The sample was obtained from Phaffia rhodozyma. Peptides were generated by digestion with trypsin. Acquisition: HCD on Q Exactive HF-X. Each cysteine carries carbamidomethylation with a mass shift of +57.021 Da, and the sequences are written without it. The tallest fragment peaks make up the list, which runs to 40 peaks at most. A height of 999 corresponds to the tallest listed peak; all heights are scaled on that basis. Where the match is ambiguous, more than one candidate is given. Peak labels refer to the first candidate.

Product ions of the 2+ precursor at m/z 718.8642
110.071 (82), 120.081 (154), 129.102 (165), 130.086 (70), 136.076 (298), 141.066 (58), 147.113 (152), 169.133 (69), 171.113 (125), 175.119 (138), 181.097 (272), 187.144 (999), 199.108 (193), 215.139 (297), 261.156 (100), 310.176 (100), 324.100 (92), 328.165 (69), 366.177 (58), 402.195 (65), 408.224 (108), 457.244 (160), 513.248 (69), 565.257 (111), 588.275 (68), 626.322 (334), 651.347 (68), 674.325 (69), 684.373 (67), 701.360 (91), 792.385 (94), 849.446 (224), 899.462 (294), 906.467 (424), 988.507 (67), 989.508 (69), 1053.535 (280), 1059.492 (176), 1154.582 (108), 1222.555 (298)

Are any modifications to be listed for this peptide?
No.

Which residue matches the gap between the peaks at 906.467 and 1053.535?
That is a gap of 147.068, so it matches phenylalanine (F) (residue mass 147.068).

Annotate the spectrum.
906.467 is y_9+, 626.322 is y_12++, 1053.535 is y_10+, 849.446 is y_8+, 129.102 is y_1-H2O+, 120.081 is immonium F, 147.113 is y_1+, 408.224 is y_3+, 1154.582 is y_11+, 261.156 is y_2+, 130.086 is y_1-NH3+, 513.248 is b_6-H2O+, 588.275 is b_7+, 651.347 is y_6+, 366.177 is b_5-H2O+

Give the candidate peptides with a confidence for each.
- GGAPTFGPTGSVFNK (99%)

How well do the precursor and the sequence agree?
Theoretical m/z 718.8621; mass error +3.0 ppm.

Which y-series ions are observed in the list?
y1, y2, y3, y6, y8, y9, y10, y11 and y12.

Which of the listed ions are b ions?
b7.